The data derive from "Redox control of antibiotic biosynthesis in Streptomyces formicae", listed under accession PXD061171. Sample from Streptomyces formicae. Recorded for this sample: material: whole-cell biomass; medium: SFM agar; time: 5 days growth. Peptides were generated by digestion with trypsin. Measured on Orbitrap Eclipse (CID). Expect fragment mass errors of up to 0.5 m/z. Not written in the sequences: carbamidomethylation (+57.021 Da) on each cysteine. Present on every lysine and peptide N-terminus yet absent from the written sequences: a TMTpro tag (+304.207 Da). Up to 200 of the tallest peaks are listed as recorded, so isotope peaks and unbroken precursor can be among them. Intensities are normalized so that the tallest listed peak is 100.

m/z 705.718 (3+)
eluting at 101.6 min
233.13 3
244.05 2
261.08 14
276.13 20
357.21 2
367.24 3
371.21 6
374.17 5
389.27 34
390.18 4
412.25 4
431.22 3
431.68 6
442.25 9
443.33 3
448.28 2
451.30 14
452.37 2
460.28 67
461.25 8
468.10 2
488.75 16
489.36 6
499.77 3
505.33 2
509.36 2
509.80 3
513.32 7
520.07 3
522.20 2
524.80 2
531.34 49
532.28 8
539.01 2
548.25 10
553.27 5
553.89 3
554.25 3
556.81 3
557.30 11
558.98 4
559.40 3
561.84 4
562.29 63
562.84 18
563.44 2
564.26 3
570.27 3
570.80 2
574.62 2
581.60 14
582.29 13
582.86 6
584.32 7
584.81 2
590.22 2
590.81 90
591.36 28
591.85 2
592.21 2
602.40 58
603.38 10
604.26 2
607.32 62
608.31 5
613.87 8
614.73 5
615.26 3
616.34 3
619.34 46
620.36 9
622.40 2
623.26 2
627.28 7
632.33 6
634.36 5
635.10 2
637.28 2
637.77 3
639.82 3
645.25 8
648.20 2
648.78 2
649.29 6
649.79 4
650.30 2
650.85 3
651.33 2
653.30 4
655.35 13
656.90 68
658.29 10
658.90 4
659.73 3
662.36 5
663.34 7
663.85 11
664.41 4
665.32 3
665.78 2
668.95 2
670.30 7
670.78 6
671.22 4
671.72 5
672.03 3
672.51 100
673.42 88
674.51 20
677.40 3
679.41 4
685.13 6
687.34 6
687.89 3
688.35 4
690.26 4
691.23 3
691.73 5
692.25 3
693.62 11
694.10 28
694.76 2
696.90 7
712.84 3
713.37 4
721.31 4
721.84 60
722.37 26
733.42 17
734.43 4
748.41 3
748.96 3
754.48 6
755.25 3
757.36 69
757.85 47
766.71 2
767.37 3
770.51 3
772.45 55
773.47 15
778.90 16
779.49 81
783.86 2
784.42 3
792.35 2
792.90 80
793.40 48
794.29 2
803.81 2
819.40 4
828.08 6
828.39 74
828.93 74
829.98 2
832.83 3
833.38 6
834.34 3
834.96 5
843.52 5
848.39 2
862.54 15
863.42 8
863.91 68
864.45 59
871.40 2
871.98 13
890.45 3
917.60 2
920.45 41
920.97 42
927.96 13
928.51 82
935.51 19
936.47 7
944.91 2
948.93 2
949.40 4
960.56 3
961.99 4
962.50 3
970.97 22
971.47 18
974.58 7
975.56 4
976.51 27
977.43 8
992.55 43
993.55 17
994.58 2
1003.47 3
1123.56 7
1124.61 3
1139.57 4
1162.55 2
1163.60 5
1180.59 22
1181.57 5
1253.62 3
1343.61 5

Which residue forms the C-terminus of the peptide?
Arginine, written R.

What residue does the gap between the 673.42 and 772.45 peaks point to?
The gap is 99.03, which matches valine (V), residue mass 99.07.

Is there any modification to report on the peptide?
No modifications to list.

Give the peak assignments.
y2 +TR 276.13
y3 +L 389.27
y4 +A 460.28
y5 +A 531.34
y6 +A 602.40
y7 +A 673.42
y8 +V 772.45
y9 +Y 935.51
y10 +G 992.55
y11 +F 1139.57
y12 +N 1253.62
b2 +SL 505.33
b4 +DI 733.42
b6 +EN 976.51
b7 +F 1123.56
b8 +G 1180.59
b8++ 590.81
b9 +Y 1343.61
b9++ 672.51
b10++ +V 721.84
b11++ +A 757.36
b12++ +A 792.90
b13++ +A 828.93
b14++ +A 863.91
b15++ +L 920.97
b16++ +T 970.97
y4-H2O 442.25
y7-H2O 655.35
b6++ or y10-NH3++ 488.75
b5 or y16++ 862.54
y3 M+1 390.18
y4-H2O M+1 443.33
y4 M+1 461.25
y5 M+1 532.28
y6 M+1 603.38
y7 M+1 674.51
b4 M+1 734.43
y8 M+1 773.47
y9 M+1 936.47
b6 M+1 977.43
y10 M+1 993.55
b7 M+1 1124.61
b8 M+1 1181.57

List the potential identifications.
SLDIENFGYVAAAALTR
How sure: very strong, 99%
Not ruled out: none in contention